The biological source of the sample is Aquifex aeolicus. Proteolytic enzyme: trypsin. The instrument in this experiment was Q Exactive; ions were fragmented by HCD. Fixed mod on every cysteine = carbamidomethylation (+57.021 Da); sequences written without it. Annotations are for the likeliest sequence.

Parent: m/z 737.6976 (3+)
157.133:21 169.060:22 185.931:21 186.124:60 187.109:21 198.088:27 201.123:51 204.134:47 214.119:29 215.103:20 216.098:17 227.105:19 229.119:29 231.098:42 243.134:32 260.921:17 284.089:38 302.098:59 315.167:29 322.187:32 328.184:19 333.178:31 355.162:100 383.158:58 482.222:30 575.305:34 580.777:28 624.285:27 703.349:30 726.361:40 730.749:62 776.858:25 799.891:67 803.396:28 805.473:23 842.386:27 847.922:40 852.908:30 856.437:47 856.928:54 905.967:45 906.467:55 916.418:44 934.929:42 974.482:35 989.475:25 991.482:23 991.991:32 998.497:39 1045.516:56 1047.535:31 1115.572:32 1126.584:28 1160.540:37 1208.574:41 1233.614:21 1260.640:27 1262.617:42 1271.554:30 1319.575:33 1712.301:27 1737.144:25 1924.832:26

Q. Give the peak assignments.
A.
204.134,y2
333.178,y3
575.305,y5
974.482,y9
1045.516,y10
1208.574,y11
726.361,y13++
799.891,y14++
856.437,y15++
905.967,y16++
302.098,b3
186.124,y2-H2O
187.109,y2-NH3
315.167,y3-H2O
847.922,y15-NH3++
169.060,b2-H2O
284.089,b3-H2O
383.158,b4-H2O
482.222,b5-H2O
906.467,y16++ M+1

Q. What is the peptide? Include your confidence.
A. EGDVVLFN(deam)KYAGNEVEIEGK [98%]